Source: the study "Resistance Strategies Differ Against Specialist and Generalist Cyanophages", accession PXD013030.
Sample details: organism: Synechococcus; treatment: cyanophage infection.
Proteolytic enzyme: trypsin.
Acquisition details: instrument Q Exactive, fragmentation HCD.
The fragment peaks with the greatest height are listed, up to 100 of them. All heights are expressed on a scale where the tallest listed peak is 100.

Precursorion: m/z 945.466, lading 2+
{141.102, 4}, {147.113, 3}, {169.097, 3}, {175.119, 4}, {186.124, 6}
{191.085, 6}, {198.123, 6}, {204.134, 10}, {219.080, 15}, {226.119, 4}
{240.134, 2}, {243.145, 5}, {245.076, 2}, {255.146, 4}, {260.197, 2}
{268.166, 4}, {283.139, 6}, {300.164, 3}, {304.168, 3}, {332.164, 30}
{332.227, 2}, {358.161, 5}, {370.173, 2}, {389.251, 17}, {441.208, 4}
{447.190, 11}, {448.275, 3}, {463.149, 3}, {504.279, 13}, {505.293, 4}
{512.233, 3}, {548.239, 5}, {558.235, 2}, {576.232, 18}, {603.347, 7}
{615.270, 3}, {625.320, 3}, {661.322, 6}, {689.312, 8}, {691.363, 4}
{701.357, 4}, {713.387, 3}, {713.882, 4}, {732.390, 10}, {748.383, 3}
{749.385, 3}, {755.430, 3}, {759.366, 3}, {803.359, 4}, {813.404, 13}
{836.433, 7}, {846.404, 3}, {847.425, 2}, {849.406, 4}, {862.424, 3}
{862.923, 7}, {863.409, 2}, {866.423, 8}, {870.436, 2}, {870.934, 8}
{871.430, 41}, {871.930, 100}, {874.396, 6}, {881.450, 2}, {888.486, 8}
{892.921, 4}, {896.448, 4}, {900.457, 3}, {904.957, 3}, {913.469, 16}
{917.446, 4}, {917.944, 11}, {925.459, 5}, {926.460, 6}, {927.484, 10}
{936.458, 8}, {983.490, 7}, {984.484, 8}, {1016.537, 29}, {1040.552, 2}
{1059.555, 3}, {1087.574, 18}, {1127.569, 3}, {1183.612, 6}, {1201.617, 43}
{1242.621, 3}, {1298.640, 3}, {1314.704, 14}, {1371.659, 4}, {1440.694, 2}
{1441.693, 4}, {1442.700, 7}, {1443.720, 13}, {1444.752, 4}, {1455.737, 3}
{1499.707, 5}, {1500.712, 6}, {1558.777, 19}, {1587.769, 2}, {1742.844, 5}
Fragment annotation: 186.124 is y1-H2O | 191.085 is a2 | 204.134 is y1 | 219.080 is b2 | 245.076 is DE internal | 268.166 is b3-CH4SO | 304.168 is a3 | 332.164 is b3 | 332.227 is y2 | 358.161 is IDE internal | 389.251 is y3 | 447.190 is b4 | 504.279 is y4 | 512.233 is b5-CH4SO | 548.239 is a5 | 576.232 is b5 | 603.347 is y5 | 625.320 is b6-CH4SO | 661.322 is a6 | 689.312 is b6 | 732.390 is y6 | 803.359 is b7 | 836.433 is y16^2+ | 846.404 is a8 | 874.396 is b8 | 888.486 is y8 | 913.469 is precursor-CH4SO^2+ | 927.484 is y9-H2O | 936.458 is precursor-H2O^2+ | 1016.537 is y10 | 1087.574 is y11 | 1183.612 is y12-H2O | 1201.617 is y12 | 1314.704 is y13 | 1558.777 is y15
Assignment: M[Oxidation]AIDEINAAGGVEVDGKK[Carbamidomethyl]
Estimated probability: 0.50
Close rivals: M[Oxidation]AIDEINAAGGVEVDGK[Carbamidomethyl]K, 0.25; other, 0.25
Observed mass: 1888.917 Da